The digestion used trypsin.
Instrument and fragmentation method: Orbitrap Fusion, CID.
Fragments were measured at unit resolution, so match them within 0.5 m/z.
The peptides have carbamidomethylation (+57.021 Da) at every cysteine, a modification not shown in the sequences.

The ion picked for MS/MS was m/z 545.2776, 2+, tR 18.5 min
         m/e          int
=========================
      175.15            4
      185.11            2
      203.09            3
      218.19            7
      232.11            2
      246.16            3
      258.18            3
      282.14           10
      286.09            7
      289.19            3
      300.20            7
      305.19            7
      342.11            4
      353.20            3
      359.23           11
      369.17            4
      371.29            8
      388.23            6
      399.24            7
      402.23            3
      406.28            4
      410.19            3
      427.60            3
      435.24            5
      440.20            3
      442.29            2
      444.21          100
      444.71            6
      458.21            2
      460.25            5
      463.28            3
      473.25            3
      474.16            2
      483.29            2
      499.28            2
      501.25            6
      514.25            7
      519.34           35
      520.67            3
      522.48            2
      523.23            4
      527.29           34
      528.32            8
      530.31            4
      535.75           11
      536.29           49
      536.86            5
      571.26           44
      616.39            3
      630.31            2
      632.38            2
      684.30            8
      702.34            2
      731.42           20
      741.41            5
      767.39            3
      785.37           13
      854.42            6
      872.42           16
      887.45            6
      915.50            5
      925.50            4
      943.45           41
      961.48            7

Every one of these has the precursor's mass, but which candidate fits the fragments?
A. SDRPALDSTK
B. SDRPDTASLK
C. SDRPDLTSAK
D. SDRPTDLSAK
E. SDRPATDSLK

Select C (SDRPDLTSAK). The b and y ions that match come to 8 for A, 9 for B, 15 for C, 10 for D and 8 for E.

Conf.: 99%
Explained peaks:
y2: 218.19
y3: 305.19
y4: 406.28
y5: 519.34
y7: 731.42
y8: 887.45
y8²⁺: 444.21
b2: 203.09
b3: 359.23
b5: 571.26
b6: 684.30
b7: 785.37
b8: 872.42
b9: 943.45
y4-H2O: 388.23
y6-H2O: 616.39
b2-H2O: 185.11
b3-NH3: 342.11
b7-H2O: 767.39
b8-H2O: 854.42
b9-H2O: 925.50
a2: 175.15
a9: 915.50
precursor-H2O²⁺: 536.29